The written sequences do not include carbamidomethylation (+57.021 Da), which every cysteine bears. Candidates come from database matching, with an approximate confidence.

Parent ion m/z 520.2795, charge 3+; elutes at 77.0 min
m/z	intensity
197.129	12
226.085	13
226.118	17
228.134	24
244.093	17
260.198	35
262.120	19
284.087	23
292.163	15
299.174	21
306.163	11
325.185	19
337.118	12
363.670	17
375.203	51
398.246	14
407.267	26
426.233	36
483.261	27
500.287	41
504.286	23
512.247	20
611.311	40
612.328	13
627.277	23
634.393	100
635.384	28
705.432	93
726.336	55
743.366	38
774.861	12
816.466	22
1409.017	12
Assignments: 260.198 -> y2 +LK | 407.267 -> y3 +F | 634.393 -> y5 +IN | 705.432 -> y6 +A | 197.129 -> b2 +VP | 325.185 -> b3 +Q | 426.233 -> b4 +T | 483.261 -> b5 +G | 611.311 -> b6 +Q | 726.336 -> b7 +D | 504.286 -> y4-17 | 816.466 -> y7-17 | 226.118 -> int PQ | 228.134 -> int IN | 244.093 -> int QD | 262.120 -> int NF | 299.174 -> int AIN | 375.203 -> int INF | 512.247 -> int PQTGQ | 627.277 -> int PQTGQD
Match: VPQTGQDQAINFLK
Certainty: 0.95
Next best: none found
PTMs: none; Formula: C69H111N19O22; Monoisotopic mass: 1557.8151 Da; Mass error: +1.0 ppm; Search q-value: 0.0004; Protein match: ADP/ATP translocase (BV898_07701, A0A1W0WSX3); Observed mass: 1557.817 Da; Residues the ladder does not order: V1-P2, I10-N11, L13-K14

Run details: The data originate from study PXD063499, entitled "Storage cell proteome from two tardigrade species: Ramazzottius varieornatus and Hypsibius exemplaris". The study covers Ramazzottius varieornatus and Hypsibius exemplaris. Recorded for this sample: material: storage cells; treatment: starved 48 h. Protein cleavage by trypsin. The measurements used Orbitrap Exploris 480 as the mass spectrometer and HCD for fragmentation.